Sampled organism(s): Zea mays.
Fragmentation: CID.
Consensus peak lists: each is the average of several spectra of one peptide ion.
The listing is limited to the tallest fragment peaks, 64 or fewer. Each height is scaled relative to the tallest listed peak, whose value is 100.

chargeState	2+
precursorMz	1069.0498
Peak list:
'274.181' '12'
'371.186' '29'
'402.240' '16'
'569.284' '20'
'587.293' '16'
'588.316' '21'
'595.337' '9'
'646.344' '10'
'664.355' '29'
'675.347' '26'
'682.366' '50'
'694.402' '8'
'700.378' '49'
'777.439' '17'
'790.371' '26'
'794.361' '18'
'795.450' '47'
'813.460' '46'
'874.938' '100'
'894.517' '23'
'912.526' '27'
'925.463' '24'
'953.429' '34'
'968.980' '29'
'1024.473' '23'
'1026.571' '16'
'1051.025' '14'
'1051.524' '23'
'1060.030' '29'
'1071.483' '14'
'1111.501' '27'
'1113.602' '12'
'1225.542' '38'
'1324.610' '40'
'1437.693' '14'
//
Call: SISTPTLIVNSAYDSWQVR
Posterior probability: 0.99
PTMs: none
Chemical formula: C95H149N25O31
Monoisotopic mass: 2136.0851 Da
Marked peaks: 274.181 y2+, 371.186 b4-H2O+, 402.240 y3+, 569.284 b6-H2O+, 587.293 b6+, 588.316 y4+, 675.347 y5+, 682.366 b7-H2O+, 700.378 b7+, 790.371 y6+, 795.450 b8-H2O+, 813.460 b8+, 874.938 y15++, 894.517 b9-H2O+, 912.526 b9+, 925.463 y16++, 953.429 y7+, 968.980 y17++, 1024.473 y8+, 1026.571 b10+, 1060.030 precursor-H2O++, 1111.501 y9+, 1113.602 b11+, 1225.542 y10+, 1324.610 y11+, 1437.693 y12+